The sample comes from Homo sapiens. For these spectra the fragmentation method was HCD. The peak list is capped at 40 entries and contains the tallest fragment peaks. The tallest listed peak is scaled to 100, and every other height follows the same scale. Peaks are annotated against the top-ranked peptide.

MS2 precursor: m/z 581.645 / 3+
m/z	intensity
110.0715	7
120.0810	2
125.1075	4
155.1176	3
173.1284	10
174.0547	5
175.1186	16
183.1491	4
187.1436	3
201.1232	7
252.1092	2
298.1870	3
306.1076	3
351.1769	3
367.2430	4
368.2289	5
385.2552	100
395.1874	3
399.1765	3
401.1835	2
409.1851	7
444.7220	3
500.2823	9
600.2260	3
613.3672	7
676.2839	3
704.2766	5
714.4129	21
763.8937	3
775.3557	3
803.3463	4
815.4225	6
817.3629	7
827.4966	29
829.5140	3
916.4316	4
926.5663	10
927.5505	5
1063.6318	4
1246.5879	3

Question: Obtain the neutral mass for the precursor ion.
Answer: The m/z less the proton mass (1.00728), all multiplied by 3, is 1741.913 Da.

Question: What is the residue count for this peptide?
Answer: Residues: 14.

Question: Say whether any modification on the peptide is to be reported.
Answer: None.

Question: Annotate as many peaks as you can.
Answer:
175.1186,y1
385.2552,y3
500.2823,y4
613.3672,y5
714.4129,y6
827.4966,y7
201.1232,b2
367.2430,y3-H2O
368.2289,y3-NH3
173.1284,a2
252.1092,NH internal
399.1765,FNH internal
110.0715,imm(H)
120.0810,imm(F)

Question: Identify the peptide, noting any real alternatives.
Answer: LSWFNHMLTIDPIR
Confidence: strong, 90%

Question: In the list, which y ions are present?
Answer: y1, y3, y4, y5, y6 and y7.